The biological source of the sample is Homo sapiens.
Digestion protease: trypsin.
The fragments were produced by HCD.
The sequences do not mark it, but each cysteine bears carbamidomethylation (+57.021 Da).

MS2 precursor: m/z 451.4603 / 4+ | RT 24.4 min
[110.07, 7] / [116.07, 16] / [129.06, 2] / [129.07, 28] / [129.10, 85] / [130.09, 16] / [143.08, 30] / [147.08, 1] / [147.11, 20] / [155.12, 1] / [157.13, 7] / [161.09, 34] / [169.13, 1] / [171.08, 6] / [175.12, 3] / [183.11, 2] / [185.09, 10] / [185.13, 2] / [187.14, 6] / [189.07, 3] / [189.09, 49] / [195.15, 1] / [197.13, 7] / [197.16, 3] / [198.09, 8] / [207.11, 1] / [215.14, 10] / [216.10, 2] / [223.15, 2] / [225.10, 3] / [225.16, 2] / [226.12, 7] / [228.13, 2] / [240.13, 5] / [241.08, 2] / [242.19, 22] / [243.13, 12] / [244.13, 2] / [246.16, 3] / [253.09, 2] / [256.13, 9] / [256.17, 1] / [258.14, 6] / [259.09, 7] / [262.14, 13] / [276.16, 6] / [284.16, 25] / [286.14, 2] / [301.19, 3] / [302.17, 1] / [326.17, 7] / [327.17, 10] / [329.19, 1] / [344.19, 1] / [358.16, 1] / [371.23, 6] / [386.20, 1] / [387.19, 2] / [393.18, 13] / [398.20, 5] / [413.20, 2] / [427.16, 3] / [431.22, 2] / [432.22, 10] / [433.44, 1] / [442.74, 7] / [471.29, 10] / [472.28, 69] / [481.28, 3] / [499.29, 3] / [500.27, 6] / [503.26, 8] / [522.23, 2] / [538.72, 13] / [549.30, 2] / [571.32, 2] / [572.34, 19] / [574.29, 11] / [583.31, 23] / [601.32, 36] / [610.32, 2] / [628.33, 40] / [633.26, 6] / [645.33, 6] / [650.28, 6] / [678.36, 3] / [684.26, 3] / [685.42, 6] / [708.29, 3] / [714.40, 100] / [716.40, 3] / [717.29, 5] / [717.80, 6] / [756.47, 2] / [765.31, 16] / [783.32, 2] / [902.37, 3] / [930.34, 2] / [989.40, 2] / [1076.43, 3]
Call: GALKEEVSSHDQEMDK, 99%
Modified residues: none
Formula: C73H119N21O30S
Calculated monoisotopic mass: 1801.8152 Da
Error: -1.7 ppm
From protein: Cingulin-like protein 1 (CGNL1, Q0VF96)
Position in protein: 765-780
Organism: Homo sapiens
Precursor neutral mass: 1801.812 Da
Explained peaks: {"129.10": "y1-H2O", "628.33": "b6", "129.07": "b2", "147.11": "y1", "765.31": "y6", "130.09": "y1-NH3", "393.18": "y3", "262.14": "y2", "538.72": "y9++", "471.29": "a5", "110.07": "H immonium", "650.28": "y5", "371.23": "internal LKE", "633.26": "y5-NH3", "500.27": "internal LKEE", "717.29": "y12++", "902.37": "y7", "427.16": "internal SSHD", "708.29": "y12-H2O++", "1076.43": "y9", "499.29": "b5", "481.28": "b5-H2O", "387.19": "internal KEE", "522.23": "y4", "610.32": "b6-H2O", "989.40": "y8", "244.13": "y2-H2O", "358.16": "internal EEV"}